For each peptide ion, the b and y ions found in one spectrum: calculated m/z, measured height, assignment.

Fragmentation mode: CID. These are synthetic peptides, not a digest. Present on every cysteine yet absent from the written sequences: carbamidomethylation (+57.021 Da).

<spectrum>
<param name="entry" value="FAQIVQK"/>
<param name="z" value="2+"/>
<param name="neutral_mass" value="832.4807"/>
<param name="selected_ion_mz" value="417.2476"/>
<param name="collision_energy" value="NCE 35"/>
<mz_array>615.3824 219.1128 487.3239 687.3824 347.1714 374.2398 686.4196 559.3239 147.1128 275.1714 460.2554 308.1949 343.7134 244.1656</mz_array>
<intensity_array>100.0 38.4 32.5 17.7 17.1 16.8 15.3 9.7 7.7 7.7 7.6 5.5 0.8 0.1</intensity_array>
<ann>"y5" "b2" "y4" "b6" "b3" "y3" "y6" "b5" "y1" "y2" "b4" "y5++" "y6++" "y4++"</ann>
</spectrum>

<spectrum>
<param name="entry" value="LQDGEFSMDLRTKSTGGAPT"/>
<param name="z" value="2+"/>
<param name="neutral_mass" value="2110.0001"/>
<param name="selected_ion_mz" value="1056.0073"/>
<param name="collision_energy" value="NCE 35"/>
<mz_array>877.9225 947.9518 1088.6058 935.4360 1521.7366 1023.4088 975.5218 1421.7053 1292.5940 1203.6328 996.4782 1334.6732 819.4207 1568.7737 855.4118 912.4332 1894.8964 1393.6416 999.4653 784.8905 718.3730 690.3093 543.2409 590.2780 761.3719 908.3818 1608.7687 777.3414 883.9225 1869.8647 503.2460 1823.8593 357.1768 1136.4928 1709.8163 711.3563 488.2645 849.4118 414.1983 804.8879 1754.8378 697.3245 602.3200 1766.8378 1697.8163 402.1983 345.1768</mz_array>
<intensity_array>100.0 76.7 50.3 27.8 21.3 20.6 14.6 14.5 14.3 11.6 10.6 9.5 8.3 8.2 8.0 7.1 6.8 5.3 4.7 4.1 3.8 3.7 3.6 3.4 3.4 3.1 2.9 2.9 2.9 2.8 2.3 2.2 2.0 2.0 2.0 1.4 1.2 1.2 1.2 1.1 1.0 0.8 0.7 0.7 0.6 0.4 0.3</intensity_array>
<ann>"y17++" "b18++" "y11" "y18++" "b13" "b9" "y10" "y14" "b11" "y12" "b19++" "y13" "y9" "y15" "b15++" "b17++" "b18" "b12" "y19++" "y15++" "y8" "b6" "b5" "y7" "b13++" "b8" "b14" "b7" "b16++" "y18" "y6" "b17" "b3" "b10" "b15" "y14++" "y10++" "y16++" "b4" "b14++" "y17" "b12++" "y12++" "b16" "y16" "y5" "y4"</ann>
</spectrum>

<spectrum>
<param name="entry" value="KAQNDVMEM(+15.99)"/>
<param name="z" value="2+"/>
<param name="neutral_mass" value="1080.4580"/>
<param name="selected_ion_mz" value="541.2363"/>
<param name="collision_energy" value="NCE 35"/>
<mz_array>426.1363 916.4193 166.0532 295.0958 525.2047 458.7133 754.2746 279.1375 640.2317 953.3703 442.2408 656.3362 394.1920 787.3767 328.1979 328.6718 557.2678 882.3332 200.1394</mz_array>
<intensity_array>100.0 64.4 47.7 46.3 29.8 28.3 26.0 22.9 21.9 14.2 11.7 11.2 9.5 6.8 6.8 6.8 6.4 5.8 3.9</intensity_array>
<ann>"y3" "b8" "y1" "y2" "y4" "b8++" "y6" "b5++" "y5" "y8" "b4" "b6" "b7++" "b7" "b3" "b6++" "b5" "y7" "b2"</ann>
</spectrum>

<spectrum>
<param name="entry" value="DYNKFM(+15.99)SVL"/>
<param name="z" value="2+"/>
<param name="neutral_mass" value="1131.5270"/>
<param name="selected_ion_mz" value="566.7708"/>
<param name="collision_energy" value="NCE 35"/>
<mz_array>501.2235 1001.4397 854.4440 902.3713 815.3392 509.2573 612.3062 521.2354 279.0975 740.4011 465.2378 668.3038 318.2024 231.1703 393.1405 408.1733 427.7257 261.1214 370.7042 1017.5074</mz_array>
<intensity_array>100.0 41.0 31.0 29.4 28.9 17.0 13.8 12.5 12.0 8.9 7.4 6.3 5.7 5.5 4.8 3.6 1.6 1.2 0.9 0.4</intensity_array>
<ann>"b8++" "b8" "y7" "b7" "b6" "y8++" "y5" "b4" "b2" "y6" "y4" "b5" "y3" "y2" "b3" "b6++" "y7++" "b4++" "y6++" "y8"</ann>
</spectrum>

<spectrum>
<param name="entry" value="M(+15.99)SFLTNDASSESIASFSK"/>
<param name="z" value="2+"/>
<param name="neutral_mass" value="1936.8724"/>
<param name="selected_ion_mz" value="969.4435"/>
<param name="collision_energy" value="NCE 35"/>
<mz_array>468.2453 539.2824 1342.6121 739.3985 1443.6598 955.4731 382.1431 1042.5051 1557.6737 1113.5422 825.3447 852.4098 1228.5692 381.2133 896.3818 868.4411 652.3665 495.2272 1470.6417 1556.7439 722.3336 1286.5205 1704.7422 710.3178 1703.8123 1199.4885 596.2748 1070.4459 478.2402 557.2748</mz_array>
<intensity_array>100.0 70.5 70.5 66.0 55.5 55.4 55.1 53.0 51.1 48.3 39.2 36.9 30.9 30.2 29.6 29.0 23.4 22.5 18.6 18.5 18.4 14.7 12.4 11.8 10.9 8.6 7.6 7.2 3.8 2.7</intensity_array>
<ann>"y4" "y5" "y13" "y7" "y14" "y9" "b3" "y10" "b15" "y11" "b7" "y16++" "y12" "y3" "b8" "y8" "y6" "b4" "b14" "y15" "y14++" "b12" "b16" "b6" "y16" "b11" "b5" "b10" "y9++" "y11++"</ann>
</spectrum>

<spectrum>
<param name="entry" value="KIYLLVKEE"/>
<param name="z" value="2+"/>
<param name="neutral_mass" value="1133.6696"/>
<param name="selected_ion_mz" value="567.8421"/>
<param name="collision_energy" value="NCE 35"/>
<mz_array>893.4979 730.4345 730.4861 1006.5819 405.1980 405.2496 504.2664 494.3155 617.3505 858.5811 631.4178 518.3337 277.1030 242.1863 987.6237 447.2526 429.7942 309.1789 365.7209 365.7467 252.6368</mz_array>
<intensity_array>100.0 89.4 89.4 51.1 50.6 50.6 44.8 40.5 36.8 33.3 30.4 15.3 10.1 9.1 6.9 0.3 0.2 0.2 0.1 0.1 0.1</intensity_array>
<ann>"y7" "y6" "b6" "y8" "y3" "b3" "y4" "b8++" "y5" "b7" "b5" "b4" "y2" "b2" "b8" "y7++" "b7++" "y5++" "y6++" "b6++" "y4++"</ann>
</spectrum>

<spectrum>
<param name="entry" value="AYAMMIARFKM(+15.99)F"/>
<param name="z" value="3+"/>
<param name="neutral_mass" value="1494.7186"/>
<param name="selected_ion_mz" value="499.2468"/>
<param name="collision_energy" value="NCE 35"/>
<mz_array>631.3163 166.0863 235.1077 595.7978 408.2153 712.8480 530.2775 306.1448 665.8271 313.1216 441.2166 464.7573 815.4233 592.3094 437.1853 588.2850 221.1120 372.6967 744.3862 528.2619 752.3470 681.3099 568.2258 1183.6115 928.5073 908.4481</mz_array>
<intensity_array>100.0 30.8 18.5 15.5 10.7 9.4 9.2 5.2 5.0 4.5 3.8 3.5 3.2 2.5 2.0 1.4 1.2 1.0 0.9 0.8 0.7 0.6 0.5 0.2 0.2 0.1</intensity_array>
<ann>"y10++" "y1" "b2" "y9++" "y6++" "y11++" "y8++" "b3" "b11++" "y2" "y3" "y7++" "y6" "b10++" "b4" "y4" "y3++" "y5++" "y5" "b9++" "b7" "b6" "b5" "b10" "y7" "b8"</ann>
</spectrum>

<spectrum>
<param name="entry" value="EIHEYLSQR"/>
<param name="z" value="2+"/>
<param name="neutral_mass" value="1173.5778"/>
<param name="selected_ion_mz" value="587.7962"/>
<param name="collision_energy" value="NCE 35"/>
<mz_array>466.7329 795.3995 666.3569 390.2096 503.2936 380.1928 509.2354 932.4584 785.3828 672.2988 303.1775 872.4149 175.1190 1000.4734 243.1339 336.6530 500.7404 252.1505 393.1951 1045.5425 255.1214 333.6821 398.2034</mz_array>
<intensity_array>100.0 37.0 35.7 17.4 15.6 9.5 7.2 6.5 5.7 4.7 2.5 1.2 1.0 1.0 0.5 0.3 0.1 0.1 0.1 0.1 0.1 0.1 0.1</intensity_array>
<ann>"y7++" "y6" "y5" "y3" "y4" "b3" "b4" "y7" "b6" "b5" "y2" "b7" "y1" "b8" "b2" "b5++" "b8++" "y4++" "b6++" "y8" "b4++" "y5++" "y6++"</ann>
</spectrum>

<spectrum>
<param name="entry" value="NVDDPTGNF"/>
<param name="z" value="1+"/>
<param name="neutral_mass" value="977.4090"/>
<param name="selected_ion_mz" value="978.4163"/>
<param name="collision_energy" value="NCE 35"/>
<mz_array>535.2511 813.3373 650.2780 699.2944 765.3050 642.2729 864.3734 444.1725 541.2253 438.1983 337.1506 329.1456 280.1292</mz_array>
<intensity_array>100.0 64.6 26.8 20.7 17.0 11.7 4.2 3.1 1.9 1.4 0.9 0.2 0.2</intensity_array>
<ann>"y5" "b8" "y6" "b7" "y7" "b6" "y8" "b4" "b5" "y4" "y3" "b3" "y2"</ann>
</spectrum>

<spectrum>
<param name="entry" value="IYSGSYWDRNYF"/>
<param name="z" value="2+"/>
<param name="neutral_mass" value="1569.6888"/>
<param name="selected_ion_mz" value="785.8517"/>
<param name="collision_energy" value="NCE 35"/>
<mz_array>703.3122 1294.5487 621.7805 900.3999 714.3206 599.2936 1063.4633 1207.5167 1242.5538 729.3097 647.7780 671.3035 972.4098 277.1547 857.3828 364.1867 1150.4952 1128.5109 508.2402 329.1496 604.2620 421.2082 532.2352 450.7036 1457.6121 1405.6172 443.1925</mz_array>
<intensity_array>100.0 35.7 34.9 30.8 25.3 19.1 15.7 15.0 14.9 13.6 13.2 12.8 10.7 9.7 7.3 6.1 5.9 5.6 5.5 5.3 4.8 2.1 1.8 1.3 1.1 0.9 0.9</intensity_array>
<ann>"b11++" "y10" "b10++" "y6" "y5" "y4" "y7" "y9" "b10" "y11++" "y10++" "b6" "b8" "b2" "b7" "b3" "y8" "b9" "b5" "y2" "y9++" "b4" "y7++" "y6++" "y11" "b11" "y3"</ann>
</spectrum>

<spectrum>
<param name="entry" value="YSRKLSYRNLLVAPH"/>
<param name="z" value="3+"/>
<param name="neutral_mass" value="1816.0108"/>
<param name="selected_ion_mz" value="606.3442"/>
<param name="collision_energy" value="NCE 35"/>
<mz_array>782.9515 747.4330 831.4779 253.1295 697.8988 527.7933 705.9144 641.3568 641.8669 324.1666 541.8089 584.8147 407.2037 536.3191 763.4461 535.2987 423.2350 735.4148 649.4032 460.2773 648.3828 325.2052 251.1026 1054.5792 1082.6106 382.2267 368.2110 268.1530 212.1212 919.5472 898.4781 1169.6426 204.1055 1394.7903 1281.7062</mz_array>
<intensity_array>100.0 47.3 26.6 9.9 9.4 3.5 3.5 2.9 2.9 2.4 2.1 1.9 1.7 1.7 1.4 1.2 0.9 0.9 0.8 0.8 0.6 0.5 0.4 0.3 0.2 0.2 0.2 0.1 0.1 0.1 0.1 0.1 0.1 0.1 0.1</intensity_array>
<ann>"b13++" "b12++" "b14++" "y2" "b11++" "b8++" "y12++" "b10++" "y11++" "y3" "y9++" "b9++" "b3" "y5" "y7" "b4" "y4" "b6" "y6" "y8++" "b5" "y6++" "b2" "b8" "y9" "y7++" "b6++" "b4++" "y4++" "y8" "b7" "y10" "b3++" "b11" "b10"</ann>
</spectrum>

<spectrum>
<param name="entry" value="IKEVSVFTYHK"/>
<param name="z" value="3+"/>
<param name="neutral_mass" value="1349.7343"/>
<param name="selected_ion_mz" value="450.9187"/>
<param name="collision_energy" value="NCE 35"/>
<mz_array>555.2849 348.1792 548.2827 695.3511 619.3324 656.3978 557.3293 602.8217 441.2294 242.1863 490.7636 397.7134 274.6450 881.4516 284.1717 371.2289 402.2367 794.4196 328.7025 803.4662 147.1128 470.2973 279.1683 1109.5626 224.1212 980.5200 904.5139 1067.5771 186.1181 534.2922 235.6523 447.2350</mz_array>
<intensity_array>100.0 43.5 39.3 38.0 33.0 23.2 12.0 9.6 9.5 9.4 7.6 7.5 6.5 6.3 4.3 3.9 3.5 2.9 2.8 2.8 2.4 2.1 1.3 0.7 0.6 0.4 0.4 0.3 0.2 0.2 0.1 0.1</intensity_array>
<ann>"y9++" "y5++" "y4" "y5" "y10++" "b6" "b5" "b10++" "y7++" "b2" "y8++" "y6++" "y4++" "y7" "y2" "b3" "b7++" "y6" "b6++" "b7" "y1" "b4" "b5++" "y9" "y3++" "y8" "b8" "b9" "b3++" "b9++" "b4++" "y3"</ann>
</spectrum>

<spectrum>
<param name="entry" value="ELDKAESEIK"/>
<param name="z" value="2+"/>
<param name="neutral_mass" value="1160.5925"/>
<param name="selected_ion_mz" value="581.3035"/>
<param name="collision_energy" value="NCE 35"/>
<mz_array>260.1969 902.4102 676.3512 460.2402 476.2715 919.4731 804.4462 516.7822 605.3141 1015.4942 402.7267 686.3356 773.3676 557.2930 451.7087 243.1339 486.2558 389.2395 508.2508 358.1609 1032.5571 303.1607 343.6714</mz_array>
<intensity_array>100.0 79.3 78.5 45.9 44.3 41.1 33.5 31.6 27.7 25.3 24.3 17.8 9.6 9.5 8.5 4.9 4.5 3.6 2.6 2.3 1.1 0.5 0.1</intensity_array>
<ann>"y2" "b8" "y6" "y8++" "y4" "y8" "y7" "y9++" "y5" "b9" "y7++" "b6" "b7" "b5" "b8++" "b2" "b4" "y3" "b9++" "b3" "y9" "y5++" "b6++"</ann>
</spectrum>